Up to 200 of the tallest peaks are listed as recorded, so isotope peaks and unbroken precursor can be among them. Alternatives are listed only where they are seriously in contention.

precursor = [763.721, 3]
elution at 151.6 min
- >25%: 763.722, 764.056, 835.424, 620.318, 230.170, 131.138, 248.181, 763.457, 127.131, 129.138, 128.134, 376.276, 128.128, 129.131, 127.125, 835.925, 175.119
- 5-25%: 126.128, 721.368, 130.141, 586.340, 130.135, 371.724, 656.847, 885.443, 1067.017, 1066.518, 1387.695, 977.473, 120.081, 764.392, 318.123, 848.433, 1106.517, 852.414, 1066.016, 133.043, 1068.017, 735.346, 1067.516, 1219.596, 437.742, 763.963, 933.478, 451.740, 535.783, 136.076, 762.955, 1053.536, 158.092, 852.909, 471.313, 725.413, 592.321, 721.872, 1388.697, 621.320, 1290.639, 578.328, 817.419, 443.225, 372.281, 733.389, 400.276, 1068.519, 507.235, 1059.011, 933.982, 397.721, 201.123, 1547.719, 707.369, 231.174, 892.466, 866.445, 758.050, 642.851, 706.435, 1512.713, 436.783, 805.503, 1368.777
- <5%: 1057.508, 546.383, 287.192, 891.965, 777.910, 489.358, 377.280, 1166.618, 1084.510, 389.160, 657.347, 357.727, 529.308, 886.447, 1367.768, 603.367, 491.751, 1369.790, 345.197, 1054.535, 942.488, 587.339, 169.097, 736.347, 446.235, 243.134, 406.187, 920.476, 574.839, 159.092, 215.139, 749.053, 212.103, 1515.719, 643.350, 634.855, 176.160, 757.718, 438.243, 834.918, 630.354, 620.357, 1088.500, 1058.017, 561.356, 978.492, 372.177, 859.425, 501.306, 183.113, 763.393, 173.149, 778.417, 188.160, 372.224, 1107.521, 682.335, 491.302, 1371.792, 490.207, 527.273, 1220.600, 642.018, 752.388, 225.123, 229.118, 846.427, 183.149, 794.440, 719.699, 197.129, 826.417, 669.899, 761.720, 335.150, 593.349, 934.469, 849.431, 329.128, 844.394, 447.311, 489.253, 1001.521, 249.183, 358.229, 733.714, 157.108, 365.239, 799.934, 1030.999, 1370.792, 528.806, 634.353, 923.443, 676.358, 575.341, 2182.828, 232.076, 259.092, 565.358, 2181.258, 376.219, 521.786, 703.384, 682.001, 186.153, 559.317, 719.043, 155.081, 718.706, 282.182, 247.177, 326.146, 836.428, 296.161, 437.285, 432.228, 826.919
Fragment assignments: 175.119 = y1 +R; 335.150 = y2 +C(+57.02); 406.187 = y3 +A; 507.235 = y4 +T; 620.318 = y5 +L; 735.346 = y6 +D; 848.433 = y7 +L; 977.473 = y8 +E; 1106.517 = y9 +E; 1219.596 = y10 +L; 1290.639 = y11 +A; 1387.695 = y12 +P; 1547.719 = y13 +C(+57.02); 852.414 = y14++ +R; 287.192 = b1 +(+229.16)-G; 400.276 = b2 +L; 471.313 = b3 +A; 586.340 = b4 +D; 371.724 = b5++ +R; 451.740 = b6++ +C(+57.02); 535.783 = b8++ +PA; 592.321 = b9++ +L; 656.847 = b10++ +E; 721.368 = b11++ +E; 777.910 = b12++ +L; 835.424 = b13++ +D; 891.965 = b14++ +L; 942.488 = b15++ +T; 157.108 = y1-H2O; 158.092 = y1-NH3; 318.123 = y2-NH3; 389.160 = y3-NH3; 490.207 = y4-NH3; 1088.500 = y9-H2O; 725.413 = b5-NH3; 885.443 = b6-NH3; 443.225 = b6-NH3++; 491.751 = b7-NH3++; 1053.536 = b8-NH3; 527.273 = b8-NH3++; 1166.618 = b9-NH3; 826.417 = b13-H2O++; 933.478 = b15-H2O++; 372.281 = a2; 757.718 = precursor-H2O+++; 758.050 = precursor-NH3+++; 763.722 = precursor+++; 169.097 = int. PA; 197.129 = int. LT-H2O; 201.123 = int. LD-CO; 215.139 = int. LT; 225.123 = int. LE-H2O; 229.118 = int. LD; 232.076 = int. AC(+57.02); 243.134 = int. LE; 259.092 = int. EE; 282.182 = int. PAL; 329.128 = int. C(+57.02)PA; 372.177 = int. LEE; 133.043 = imm C(cam); 230.170 = whole tag; 126.128 = tag reporter; 127.125 = tag reporter; 127.131 = tag reporter; 128.128 = tag reporter; 128.134 = tag reporter; 129.131 = tag reporter; 129.138 = tag reporter; 130.135 = tag reporter; 130.141 = tag reporter; 131.138 = tag reporter; 231.174 = whole tag isotope; 372.224 = b5++ isotope; 587.339 = b4 isotope; 621.320 = y5 isotope; 657.347 = b10++ isotope; 721.872 = b11++ isotope; 736.347 = y6 isotope; 764.056 = precursor+++ isotope; 764.392 = precursor+++ 2nd isotope; 778.417 = b12++ isotope; 826.919 = b13-H2O++ isotope; 835.925 = b13++ isotope; 836.428 = b13++ 2nd isotope; 849.431 = y7 isotope; 852.909 = y14++ isotope; 886.447 = b6-NH3 isotope; 892.466 = b14++ isotope; 933.982 = b15-H2O++ isotope; 1054.535 = b8-NH3 isotope; 1107.521 = y9 isotope; 1220.600 = y10 isotope; 1388.697 = y12 isotope
Sequence: (+229.16)-GLADRC(+57.02)PALEELDLTAC(+57.02)R, very strong
Modified residues: a TMT 6/10/11-plex tag on the N-terminus, carbamidomethylation on C6 and carbamidomethylation on C17
Calculated monoisotopic mass: 2288.1456 Da
Matched intensity: 71%
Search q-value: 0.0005
Protein: F-box/LRR-repeat protein 15 (FBXL15, Q9H469)
Position in protein: 160-177
Order not shown by the fragments: none

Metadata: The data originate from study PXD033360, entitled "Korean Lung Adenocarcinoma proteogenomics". The sample is from Homo sapiens. Cryo-pulverized tissue lysed in 8 M urea, reduced, alkylated, LysC/trypsin digested, TMT 10-plex labelled, high-pH reversed-phase fractionated (24 fractions), nanoLC C18 50 cm, 180 min gradient, Q Exactive DDA HCD. The sample: material: lung tissue; clinical group: never-smoker lung adenocarcinoma without EGFR or ALK alteration; extract: tryptic peptides, high-pH reversed-phase fraction, global proteome; fraction: 7. Proteins were subjected to digestion with trypsin. The measurements used Q Exactive as the mass spectrometer and HCD for fragmentation.